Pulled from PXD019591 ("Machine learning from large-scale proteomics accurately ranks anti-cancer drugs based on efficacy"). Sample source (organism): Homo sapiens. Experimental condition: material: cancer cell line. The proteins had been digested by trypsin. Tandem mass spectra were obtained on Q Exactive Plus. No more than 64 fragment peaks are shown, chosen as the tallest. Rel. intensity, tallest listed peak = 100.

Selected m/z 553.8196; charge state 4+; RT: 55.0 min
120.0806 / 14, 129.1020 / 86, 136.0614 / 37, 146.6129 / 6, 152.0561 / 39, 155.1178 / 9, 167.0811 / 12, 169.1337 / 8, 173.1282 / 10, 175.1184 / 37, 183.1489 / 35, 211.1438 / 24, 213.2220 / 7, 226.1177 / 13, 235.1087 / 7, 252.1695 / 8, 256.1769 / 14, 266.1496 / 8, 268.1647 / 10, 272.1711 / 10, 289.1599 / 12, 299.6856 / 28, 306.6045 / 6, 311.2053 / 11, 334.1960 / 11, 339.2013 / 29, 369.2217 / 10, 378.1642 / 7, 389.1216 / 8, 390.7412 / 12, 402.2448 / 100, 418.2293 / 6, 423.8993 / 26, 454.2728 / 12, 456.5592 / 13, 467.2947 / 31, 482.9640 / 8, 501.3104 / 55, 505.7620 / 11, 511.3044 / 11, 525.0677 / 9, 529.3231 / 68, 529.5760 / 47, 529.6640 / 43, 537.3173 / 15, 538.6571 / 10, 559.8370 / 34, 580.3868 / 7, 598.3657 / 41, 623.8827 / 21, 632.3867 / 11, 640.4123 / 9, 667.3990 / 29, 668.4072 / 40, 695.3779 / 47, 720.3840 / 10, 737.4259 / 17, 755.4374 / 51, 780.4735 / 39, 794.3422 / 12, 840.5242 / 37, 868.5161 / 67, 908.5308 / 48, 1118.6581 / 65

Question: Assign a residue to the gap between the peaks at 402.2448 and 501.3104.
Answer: The gap equals 99.0656 and corresponds to valine (V), which has a residue mass of 99.0684.

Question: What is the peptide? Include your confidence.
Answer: RVPTTLSIKPLGAIS(+79.97)PVLNR
Confidence: very strong

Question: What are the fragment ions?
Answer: 175.1184 is y1 +R; 289.1599 is y2 +N; 402.2448 is y3 +L; 501.3104 is y4 +V; 598.3657 is y5 +P; 299.6856 is y5++; 256.1769 is b2 +RV; 454.2728 is b4 +PT; 668.4072 is b6 +TL; 755.4374 is b7 +S; 868.5161 is b8 +I; 632.3867 is b12++; 334.1960 is y6-H3PO4++; 780.4735 is y7-H3PO4; 390.7412 is y7-H3PO4++; 908.5308 is y9-H3PO4; 511.3044 is y10-H3PO4++; 1118.6581 is y11-H3PO4; 559.8370 is y11-H3PO4++; 120.0806 is b2-NH3++; 537.3173 is b5-H2O; 737.4259 is b7-H2O; 369.2217 is b7-H2O++; 623.8827 is b12-NH3++; 640.4123 is a6; 840.5242 is a8; 529.3231 is precursor-H3PO4++++; 183.1489 is int. PL-CO; 211.1438 is int. PL; 268.1647 is int. PLG; 339.2013 is int. PLGA; 529.5760 is precursor-H3PO4++++ 13C

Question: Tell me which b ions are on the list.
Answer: b2, b4, b6, b7, b8 and b12.

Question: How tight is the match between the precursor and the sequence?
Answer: m/z calculated: 553.8199. Resulting error: -0.5 ppm.